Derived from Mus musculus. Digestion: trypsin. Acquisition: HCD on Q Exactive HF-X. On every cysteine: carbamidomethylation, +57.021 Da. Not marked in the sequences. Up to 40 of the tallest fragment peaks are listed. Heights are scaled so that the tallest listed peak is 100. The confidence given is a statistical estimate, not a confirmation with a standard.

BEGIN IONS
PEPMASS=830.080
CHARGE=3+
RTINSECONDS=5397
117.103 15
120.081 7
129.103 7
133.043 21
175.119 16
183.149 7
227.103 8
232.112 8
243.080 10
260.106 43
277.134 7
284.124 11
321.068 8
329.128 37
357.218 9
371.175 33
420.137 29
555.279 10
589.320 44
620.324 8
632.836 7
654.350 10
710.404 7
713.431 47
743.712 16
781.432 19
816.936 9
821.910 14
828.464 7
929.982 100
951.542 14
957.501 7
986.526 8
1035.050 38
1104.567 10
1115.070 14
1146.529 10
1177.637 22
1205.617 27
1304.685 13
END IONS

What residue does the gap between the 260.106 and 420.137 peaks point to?
The interval measures 160.031 and matches cysteine (C) with carbamidomethylation, residue mass 160.031.

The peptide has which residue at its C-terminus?
Arginine [R].

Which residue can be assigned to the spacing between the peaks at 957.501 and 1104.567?
The residue mass of phenylalanine (F) is 147.068, which matches the gap of 147.066.

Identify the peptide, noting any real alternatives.
VCCPLPEGSALVTFEDPKVVDR (firm)

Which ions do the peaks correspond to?
- imm(F), 120.081
- imm(C(cam)), 133.043
- y1, 175.119
- internal PE, 227.103
- a2, 232.112
- b2, 260.106
- internal PEG, 284.124
- internal CC, 321.068
- y6^2, 357.218
- internal CPL, 371.175
- b3, 420.137
- internal PEGSAL, 555.279
- y6, 713.431
- y20^3, 743.712
- y15^2, 816.936
- y7, 828.464
- y17^2, 929.982
- y8, 957.501
- y18^2, 986.526
- y19^2, 1035.050
- y9, 1104.567
- y20^2, 1115.070
- y10, 1205.617
- y11, 1304.685